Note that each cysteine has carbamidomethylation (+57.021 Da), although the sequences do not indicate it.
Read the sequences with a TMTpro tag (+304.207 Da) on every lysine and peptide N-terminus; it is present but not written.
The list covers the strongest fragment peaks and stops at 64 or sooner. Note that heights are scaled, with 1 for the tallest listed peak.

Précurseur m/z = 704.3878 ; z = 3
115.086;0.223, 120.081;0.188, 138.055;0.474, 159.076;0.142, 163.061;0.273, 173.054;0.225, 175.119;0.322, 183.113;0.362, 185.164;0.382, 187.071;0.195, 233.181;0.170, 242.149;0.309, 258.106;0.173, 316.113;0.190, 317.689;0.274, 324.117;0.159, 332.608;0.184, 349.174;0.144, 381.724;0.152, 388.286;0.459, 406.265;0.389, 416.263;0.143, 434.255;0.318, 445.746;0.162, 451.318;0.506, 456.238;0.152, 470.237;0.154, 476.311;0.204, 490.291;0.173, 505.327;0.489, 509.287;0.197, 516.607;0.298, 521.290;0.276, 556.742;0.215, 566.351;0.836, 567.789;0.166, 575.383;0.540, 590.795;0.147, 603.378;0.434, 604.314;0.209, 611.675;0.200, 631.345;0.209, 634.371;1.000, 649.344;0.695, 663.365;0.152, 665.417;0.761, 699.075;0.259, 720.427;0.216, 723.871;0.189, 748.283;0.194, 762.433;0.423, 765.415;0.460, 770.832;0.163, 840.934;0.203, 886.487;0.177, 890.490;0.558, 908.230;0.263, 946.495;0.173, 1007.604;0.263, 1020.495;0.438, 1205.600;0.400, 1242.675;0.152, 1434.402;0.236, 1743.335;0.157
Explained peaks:
m/z 451.318: y1 +K
m/z 566.351: y2 +D
m/z 665.417: y3 +V
m/z 434.255: b1 +E
m/z 521.290: b2 +S
m/z 649.344: b3 +Q
m/z 762.433: b4 +L
m/z 890.490: b5 +Q
m/z 1205.600: b8 +EAD
m/z 406.265: a1
m/z 316.113: internal EAD
Call: ESQLQEADLQVDK
P(correct): 99%
Modified residues: only the fixed ones
Monoisotopic mass: 2110.1403 Da
Cleavages seen: 9 of 12
From protein: Oligophrenin-1 (OPHN1, O60890)
Location: 157-169
Protein's organism: Homo sapiens

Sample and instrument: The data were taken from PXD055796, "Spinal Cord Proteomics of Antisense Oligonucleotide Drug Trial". The material is from Homo sapiens. Experimental condition: run type: fraction series; material: spinal cord tissue; extract: high-pH reversed-phase peptide fraction; fraction: 49. Peptides were produced with trypsin as the protease. Instrument and fragmentation method: Orbitrap Astral, HCD.